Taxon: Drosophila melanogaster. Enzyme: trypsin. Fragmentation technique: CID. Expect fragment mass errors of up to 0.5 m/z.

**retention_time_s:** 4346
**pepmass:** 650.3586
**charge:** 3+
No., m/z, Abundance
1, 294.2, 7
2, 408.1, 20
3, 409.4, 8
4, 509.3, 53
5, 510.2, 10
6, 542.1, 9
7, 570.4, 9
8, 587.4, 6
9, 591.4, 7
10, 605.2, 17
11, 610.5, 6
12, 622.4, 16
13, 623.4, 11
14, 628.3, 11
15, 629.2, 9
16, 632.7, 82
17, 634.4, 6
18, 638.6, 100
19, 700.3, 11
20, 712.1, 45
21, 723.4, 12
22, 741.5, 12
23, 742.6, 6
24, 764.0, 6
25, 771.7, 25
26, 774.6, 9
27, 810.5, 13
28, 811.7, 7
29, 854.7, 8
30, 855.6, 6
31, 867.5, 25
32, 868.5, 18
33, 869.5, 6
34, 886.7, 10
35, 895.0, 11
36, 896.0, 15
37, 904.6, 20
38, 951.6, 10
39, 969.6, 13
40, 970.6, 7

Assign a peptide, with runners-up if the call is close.
AASGDLIIIDLGSTLTNFK (confident)

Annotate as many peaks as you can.
294.2 y2+, 408.1 y3+, 509.3 y4+, 510.2 y4+ iso1, 542.1 b11++, 570.4 b12++, 605.2 y11++ or b13-H2O++, 610.5 b7-H2O+, 622.4 y5+, 628.3 b7+, 712.1 b15-H2O++, 723.4 y6+, 741.5 b8+, 742.6 b8+ iso1, 771.7 b16++, 774.6 y14++, 810.5 y7+, 867.5 y8+, 868.5 y8+ iso1, 895.0 y17-H2O++, 951.6 b10-H2O+, 969.6 b10+, 970.6 b10+ iso1

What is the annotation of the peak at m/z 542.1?
Assignment for m/z 542.1: b11++, i.e. the first 11 residues (AASGDLIIIDL), charge 2+.

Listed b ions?
b7, b8, b10, b11, b12 and b16.